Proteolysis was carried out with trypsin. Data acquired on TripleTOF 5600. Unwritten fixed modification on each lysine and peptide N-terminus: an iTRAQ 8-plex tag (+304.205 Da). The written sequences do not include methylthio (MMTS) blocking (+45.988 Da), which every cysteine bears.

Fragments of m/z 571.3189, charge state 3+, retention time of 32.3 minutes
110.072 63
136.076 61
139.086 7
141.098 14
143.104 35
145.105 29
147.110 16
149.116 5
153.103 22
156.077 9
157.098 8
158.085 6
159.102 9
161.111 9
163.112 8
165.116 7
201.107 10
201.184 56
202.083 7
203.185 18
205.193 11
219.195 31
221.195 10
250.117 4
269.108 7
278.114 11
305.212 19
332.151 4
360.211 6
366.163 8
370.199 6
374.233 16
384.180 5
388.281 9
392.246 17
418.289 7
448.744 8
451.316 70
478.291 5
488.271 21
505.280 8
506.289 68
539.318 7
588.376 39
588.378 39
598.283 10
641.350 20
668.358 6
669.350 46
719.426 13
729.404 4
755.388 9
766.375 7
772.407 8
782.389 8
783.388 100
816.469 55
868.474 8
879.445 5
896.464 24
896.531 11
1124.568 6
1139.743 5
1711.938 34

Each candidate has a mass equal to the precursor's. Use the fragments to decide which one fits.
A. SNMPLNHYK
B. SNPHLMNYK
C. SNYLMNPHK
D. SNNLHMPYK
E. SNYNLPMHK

Choice E, SNYNLPMHK. Tally of matched b and y ions: 3 for A, 3 for B, 6 for C, 3 for D and 11 for E.

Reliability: 99%
Fragment ions: 110.07 (H immonium), 136.08 (Y immonium), 250.12 (int NY-CO), 269.11 (int MH), 278.11 (int NY), 305.21 (intact tag), 360.21 (y3++), 392.25 (b1), 451.32 (y1), 478.29 (a2), 488.27 (b2-H2O), 506.29 (b2), 588.38 (y2), 641.35 (a3), 669.35 (b3), 719.43 (y3), 766.38 (b4-NH3), 783.39 (b4), 816.47 (y4), 879.45 (b5-NH3), 896.46 (b5), 1124.57 (b7), 1711.94 (p)